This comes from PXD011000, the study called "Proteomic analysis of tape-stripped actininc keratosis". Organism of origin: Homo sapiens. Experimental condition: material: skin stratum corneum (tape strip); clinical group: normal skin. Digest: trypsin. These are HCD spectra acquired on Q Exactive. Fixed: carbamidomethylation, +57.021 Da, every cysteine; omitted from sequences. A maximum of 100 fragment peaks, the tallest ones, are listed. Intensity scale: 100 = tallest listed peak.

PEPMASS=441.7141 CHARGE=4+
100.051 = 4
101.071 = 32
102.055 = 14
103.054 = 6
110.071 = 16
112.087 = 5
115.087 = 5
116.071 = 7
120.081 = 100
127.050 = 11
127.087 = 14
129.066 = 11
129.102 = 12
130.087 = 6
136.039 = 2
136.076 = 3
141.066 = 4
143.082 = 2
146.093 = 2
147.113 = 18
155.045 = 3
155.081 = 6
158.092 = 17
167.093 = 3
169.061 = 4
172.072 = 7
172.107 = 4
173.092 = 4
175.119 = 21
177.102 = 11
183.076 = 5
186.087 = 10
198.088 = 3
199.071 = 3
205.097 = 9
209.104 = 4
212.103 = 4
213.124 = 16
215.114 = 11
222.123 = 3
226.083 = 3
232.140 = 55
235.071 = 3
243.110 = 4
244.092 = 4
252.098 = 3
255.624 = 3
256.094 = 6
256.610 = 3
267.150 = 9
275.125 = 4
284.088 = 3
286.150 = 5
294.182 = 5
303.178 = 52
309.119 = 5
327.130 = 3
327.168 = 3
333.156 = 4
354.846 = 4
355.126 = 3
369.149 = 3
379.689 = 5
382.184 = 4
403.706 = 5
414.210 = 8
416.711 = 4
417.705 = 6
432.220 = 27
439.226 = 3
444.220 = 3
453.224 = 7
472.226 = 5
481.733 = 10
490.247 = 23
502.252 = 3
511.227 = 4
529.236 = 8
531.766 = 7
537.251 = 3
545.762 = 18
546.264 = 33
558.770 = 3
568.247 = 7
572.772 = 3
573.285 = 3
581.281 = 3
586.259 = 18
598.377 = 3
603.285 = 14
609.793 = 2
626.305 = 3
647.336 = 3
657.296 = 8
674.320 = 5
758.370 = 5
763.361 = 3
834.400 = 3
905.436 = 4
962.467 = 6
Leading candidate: FGQGVHHAAGQAGNEAGR
Est. probability: 99%
Elemental formula: C73H110N28O24 | Calculated monoisotopic mass: 1762.8248 Da | Precursor mass error: +1.4 ppm | Intensity explained: 68% | Bond coverage: 14 of 17 | Source protein: Suprabasin (SBSN, Q6UWP8) | Observed mass: 1762.827 Da | Order taken from the database: F1-G2, G4-H6
Assigned peaks: 175.119 -> y1; 232.140 -> y2; 303.178 -> y3; 432.220 -> y4; 546.264 -> y5; 603.285 -> y6; 674.320 -> y7; 205.097 -> b2; 333.156 -> b3; 626.305 -> b6; 763.361 -> b7; 382.184 -> b7^2; 834.400 -> b8; 417.705 -> b8^2; 905.436 -> b9; 453.224 -> b9^2; 962.467 -> b10; 481.733 -> b10^2; 545.762 -> b11^2; 581.281 -> b12^2; 609.793 -> b13^2; 158.092 -> y1-NH3; 215.114 -> y2-NH3; 286.150 -> y3-NH3; 414.210 -> y4-H2O; 529.236 -> y5-NH3; 586.259 -> y6-NH3; 657.296 -> y7-NH3; 444.220 -> b9-H2O^2; 537.251 -> b11-NH3^2; 572.772 -> b12-NH3^2; 177.102 -> a2; 115.087 -> int AA-CO; 129.066 -> int AG; 143.082 -> int AA; 172.072 -> int GN; 186.087 -> int GQ; 209.104 -> int HA; 226.083 -> int NE-H2O; 243.110 -> int GQG; 244.092 -> int NE; 275.125 -> int HH; 101.071 -> imm Q; 102.055 -> imm E; 110.071 -> imm H; 112.087 -> imm R-NH3; 120.081 -> imm F